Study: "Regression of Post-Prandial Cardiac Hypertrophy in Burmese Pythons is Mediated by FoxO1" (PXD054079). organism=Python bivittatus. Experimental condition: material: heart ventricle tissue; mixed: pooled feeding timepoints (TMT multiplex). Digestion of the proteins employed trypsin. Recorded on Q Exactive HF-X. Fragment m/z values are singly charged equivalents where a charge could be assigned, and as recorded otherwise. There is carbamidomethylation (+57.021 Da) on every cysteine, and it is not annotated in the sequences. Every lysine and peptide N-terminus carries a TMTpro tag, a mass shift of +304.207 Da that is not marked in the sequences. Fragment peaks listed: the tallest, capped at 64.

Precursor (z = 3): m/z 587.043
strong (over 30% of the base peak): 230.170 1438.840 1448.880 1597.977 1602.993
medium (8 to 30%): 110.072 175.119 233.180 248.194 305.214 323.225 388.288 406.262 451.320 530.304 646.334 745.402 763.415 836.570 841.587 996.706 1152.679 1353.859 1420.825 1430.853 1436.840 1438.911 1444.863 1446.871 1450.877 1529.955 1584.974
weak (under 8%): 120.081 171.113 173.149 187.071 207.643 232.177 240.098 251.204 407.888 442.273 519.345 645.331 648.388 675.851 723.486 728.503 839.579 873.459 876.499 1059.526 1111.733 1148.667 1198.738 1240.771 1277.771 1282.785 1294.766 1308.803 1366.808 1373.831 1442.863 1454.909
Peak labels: y1 +K 451.320, y3 +LK 996.706, y4 +D 1111.733, y5 +E 1240.771, y6 +L 1353.859, b1 +T 406.262, b2 +L 519.345, b3 +E 648.388, b4 +D 763.415, b5 +L 876.499, b6 +K 1308.803, b4-H2O 745.402, tag ion 305.214
Match: TLEDLKK
Estimated confidence: 50%
Runners-up: TLEDIKK [50%]
Measured neutral mass: 1758.107 Da